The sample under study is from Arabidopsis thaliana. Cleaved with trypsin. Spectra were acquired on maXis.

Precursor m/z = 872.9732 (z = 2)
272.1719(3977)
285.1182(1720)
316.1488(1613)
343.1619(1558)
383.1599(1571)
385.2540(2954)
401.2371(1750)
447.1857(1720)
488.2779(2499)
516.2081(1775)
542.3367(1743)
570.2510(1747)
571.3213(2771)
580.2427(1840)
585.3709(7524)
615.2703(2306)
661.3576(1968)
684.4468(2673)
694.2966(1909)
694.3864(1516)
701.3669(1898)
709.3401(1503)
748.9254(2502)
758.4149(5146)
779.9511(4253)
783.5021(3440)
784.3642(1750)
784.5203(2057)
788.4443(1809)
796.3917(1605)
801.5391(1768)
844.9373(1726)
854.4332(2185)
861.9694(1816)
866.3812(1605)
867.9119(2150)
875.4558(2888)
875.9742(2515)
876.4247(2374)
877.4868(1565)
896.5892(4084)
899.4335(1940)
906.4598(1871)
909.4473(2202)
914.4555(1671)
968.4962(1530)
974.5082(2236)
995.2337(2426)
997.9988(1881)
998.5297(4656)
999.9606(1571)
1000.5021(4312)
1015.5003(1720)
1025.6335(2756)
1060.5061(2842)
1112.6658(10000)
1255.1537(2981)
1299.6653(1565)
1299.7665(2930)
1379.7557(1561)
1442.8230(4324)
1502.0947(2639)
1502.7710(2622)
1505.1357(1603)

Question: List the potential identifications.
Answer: GSSAGSSVSELVVSLIPR (prob. 0.99)

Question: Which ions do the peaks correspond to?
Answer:
* 272.1719 = y2
* 385.2540 = y3
* 585.3709 = y5
* 684.4468 = y6
* 783.5021 = y7
* 896.5892 = y8
* 1025.6335 = y9
* 1112.6658 = y10
* 1442.8230 = y14
* 447.1857 = b6
* 748.9254 = y15-NH3^2
* 285.1182 = b4-H2O
* 516.2081 = b7-H2O
* 615.2703 = b8-H2O
* 316.1488 = internal-VSE

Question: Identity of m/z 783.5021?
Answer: m/z 783.5021 is due to y7, that is, the last 7 residues (VVSLIPR), charge 1+.

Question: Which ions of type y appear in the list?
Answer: y2, y3, y5, y6, y7, y8, y9, y10 and y14.